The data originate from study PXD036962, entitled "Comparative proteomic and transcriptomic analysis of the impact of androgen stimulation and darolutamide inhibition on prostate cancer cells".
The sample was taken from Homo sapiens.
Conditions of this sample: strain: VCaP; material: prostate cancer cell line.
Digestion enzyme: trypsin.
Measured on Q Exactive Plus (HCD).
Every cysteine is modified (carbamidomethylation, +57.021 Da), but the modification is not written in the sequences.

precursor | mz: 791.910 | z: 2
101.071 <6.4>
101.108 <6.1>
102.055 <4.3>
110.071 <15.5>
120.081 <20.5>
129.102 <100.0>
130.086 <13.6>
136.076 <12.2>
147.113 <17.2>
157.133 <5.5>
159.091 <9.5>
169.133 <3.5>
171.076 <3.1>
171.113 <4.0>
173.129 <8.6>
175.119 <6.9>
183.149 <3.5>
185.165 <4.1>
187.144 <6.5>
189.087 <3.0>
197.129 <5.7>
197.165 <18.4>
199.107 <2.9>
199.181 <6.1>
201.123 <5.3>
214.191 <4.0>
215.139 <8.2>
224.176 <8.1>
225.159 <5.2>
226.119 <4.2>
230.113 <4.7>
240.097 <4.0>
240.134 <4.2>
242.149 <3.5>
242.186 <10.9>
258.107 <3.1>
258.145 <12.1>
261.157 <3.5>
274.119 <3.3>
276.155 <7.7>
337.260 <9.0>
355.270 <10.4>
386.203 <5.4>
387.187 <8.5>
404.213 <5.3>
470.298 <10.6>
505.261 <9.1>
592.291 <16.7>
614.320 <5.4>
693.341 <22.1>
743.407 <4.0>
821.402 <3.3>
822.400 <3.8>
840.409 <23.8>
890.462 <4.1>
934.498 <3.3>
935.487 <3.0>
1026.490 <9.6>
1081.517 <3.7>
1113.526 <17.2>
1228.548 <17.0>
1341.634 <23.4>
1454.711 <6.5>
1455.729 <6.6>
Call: KLLDSWFTSTQEK
P(correct): 0.99
Modified residues: none
Elemental formula: C72H111N17O23
Theoretical neutral mass: 1581.8039 Da
Matched intensity: 74%
Cleavages seen: 12 of 12
Explained peaks:
101.071,Imm-Q
101.108,a1
102.055,Imm-E
120.081,Imm-F
129.102,y1-H2O
130.086,y1-NH3
147.113,y1
159.091,Imm-W
171.076,internal-TS-H2O
189.087,internal-TS
214.191,a2
224.176,b2-H2O
225.159,b2-NH3
230.113,internal-TQ
240.097,internal-QE-H2O
242.186,b2
258.107,internal-QE
258.145,y2-H2O
274.119,internal-SW
276.155,y2
337.260,b3-H2O
355.270,b3
386.203,y3-H2O
387.187,y3-NH3
404.213,y3
470.298,b4
505.261,y4
592.291,y5
693.341,y6
743.407,b6
822.400,y7-H2O
840.409,y7
1026.490,y8
1113.526,y9
1228.548,y10
1341.634,y11
1454.711,y12